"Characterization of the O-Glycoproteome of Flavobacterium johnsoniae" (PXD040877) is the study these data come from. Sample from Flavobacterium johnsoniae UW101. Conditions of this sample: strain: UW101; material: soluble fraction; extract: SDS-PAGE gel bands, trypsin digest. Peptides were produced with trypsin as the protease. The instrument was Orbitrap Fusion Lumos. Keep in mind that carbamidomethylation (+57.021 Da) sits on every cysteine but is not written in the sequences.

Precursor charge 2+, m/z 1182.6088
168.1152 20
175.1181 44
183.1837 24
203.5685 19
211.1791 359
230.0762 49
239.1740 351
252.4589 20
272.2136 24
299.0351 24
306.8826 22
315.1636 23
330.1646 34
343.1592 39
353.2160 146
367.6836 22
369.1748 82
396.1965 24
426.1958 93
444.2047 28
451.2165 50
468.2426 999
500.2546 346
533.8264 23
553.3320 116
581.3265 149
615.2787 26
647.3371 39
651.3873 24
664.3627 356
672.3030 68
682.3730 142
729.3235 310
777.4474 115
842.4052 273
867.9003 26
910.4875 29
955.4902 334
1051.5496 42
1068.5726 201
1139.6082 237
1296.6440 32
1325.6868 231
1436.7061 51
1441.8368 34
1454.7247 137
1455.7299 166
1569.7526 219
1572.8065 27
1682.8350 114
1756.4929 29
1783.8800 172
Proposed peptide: [Delta:H(2)C(2)]-VLNDITIDEWAIIIGGDSHTR 90%
Modifications: an acetaldehyde adduct on the N-terminus; Precursor mass error: -3.8 ppm; Share of listed intensity explained: 90%; Bonds covered: 17 of 20; Organism: Flavobacterium johnsoniae; Stretches of unproven order: V1-L2, S18-T20
Fragment annotation: 175.12 = y1 | 211.18 = a2 | 230.08 = ND internal | 239.17 = b2 | 330.16 = DIT internal | 343.16 = LND internal | 353.22 = b3 | 396.20 = y3-NH3 | 444.20 = NDIT internal | 451.22 = b4-NH3 | 468.24 = b4 | 500.25 = y4 | 553.33 = a5 | 581.33 = b5 | 615.28 = y5 | 664.36 = b6-H2O | 672.30 = y6 | 682.37 = b6 | 729.32 = y7 | 777.45 = b7-H2O | 842.41 = y8 | 910.49 = b8 | 955.49 = y9 | 1051.55 = y10-NH3 | 1068.57 = y10 | 1139.61 = y11 | 1296.64 = b11 | 1325.69 = y12 | 1454.72 = y13 | 1455.73 = y13 M+1 | 1569.75 = y14 | 1682.84 = y15 | 1783.88 = y16